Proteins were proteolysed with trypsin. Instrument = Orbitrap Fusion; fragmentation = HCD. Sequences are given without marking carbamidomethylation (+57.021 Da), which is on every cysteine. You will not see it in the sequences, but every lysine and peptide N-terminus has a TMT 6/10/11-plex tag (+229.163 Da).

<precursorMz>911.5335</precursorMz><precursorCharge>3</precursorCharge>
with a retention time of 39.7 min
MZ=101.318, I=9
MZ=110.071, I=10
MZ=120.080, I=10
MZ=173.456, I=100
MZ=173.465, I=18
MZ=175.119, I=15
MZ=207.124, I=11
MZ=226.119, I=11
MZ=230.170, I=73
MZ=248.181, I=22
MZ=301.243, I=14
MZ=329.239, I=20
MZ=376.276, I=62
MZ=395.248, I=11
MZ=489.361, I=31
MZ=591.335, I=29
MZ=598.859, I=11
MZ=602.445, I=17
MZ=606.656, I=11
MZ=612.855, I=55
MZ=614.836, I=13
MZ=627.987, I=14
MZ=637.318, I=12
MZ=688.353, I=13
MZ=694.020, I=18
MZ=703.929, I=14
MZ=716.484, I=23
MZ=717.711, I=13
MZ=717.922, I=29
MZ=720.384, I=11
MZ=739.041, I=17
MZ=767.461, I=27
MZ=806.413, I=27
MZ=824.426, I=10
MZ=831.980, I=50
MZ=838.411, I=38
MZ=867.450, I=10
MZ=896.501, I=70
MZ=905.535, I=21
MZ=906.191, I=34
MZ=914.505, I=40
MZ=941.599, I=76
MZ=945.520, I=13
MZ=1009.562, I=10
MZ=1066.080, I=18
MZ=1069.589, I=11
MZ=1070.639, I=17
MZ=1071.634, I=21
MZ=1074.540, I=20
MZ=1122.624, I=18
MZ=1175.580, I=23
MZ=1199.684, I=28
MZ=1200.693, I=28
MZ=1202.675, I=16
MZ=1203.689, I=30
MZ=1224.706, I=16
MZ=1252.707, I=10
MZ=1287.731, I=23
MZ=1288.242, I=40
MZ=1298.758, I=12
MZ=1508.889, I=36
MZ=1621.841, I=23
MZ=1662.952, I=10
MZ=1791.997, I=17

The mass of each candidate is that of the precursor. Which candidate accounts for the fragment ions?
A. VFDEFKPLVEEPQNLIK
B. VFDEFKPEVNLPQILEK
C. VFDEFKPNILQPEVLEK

A, that is, VFDEFKPLVEEPQNLIK.

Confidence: 99%
Peaks accounted for: y6 941.599, whole tag 230.170, b11++ 896.501, y1 376.276, b6++ 612.855, b10++ 831.980, y11 1508.889, y2 489.361, b3 591.335, b8++ 717.922, y8 iso1 1200.693, y8 1199.684, b9++ 767.461, y4 716.484, y14++ 1071.634, p-H2O+++ 905.535, b1 329.239, b15++ 1122.624, b14++ 1066.080, y3 602.445, b11 1791.997, y7 1070.639, y16++ 1202.675, b6 1224.706, a1 301.243, y9 1298.758, int PQ 226.119, b4 720.384, b10 1662.952, imm F 120.080, b5 867.450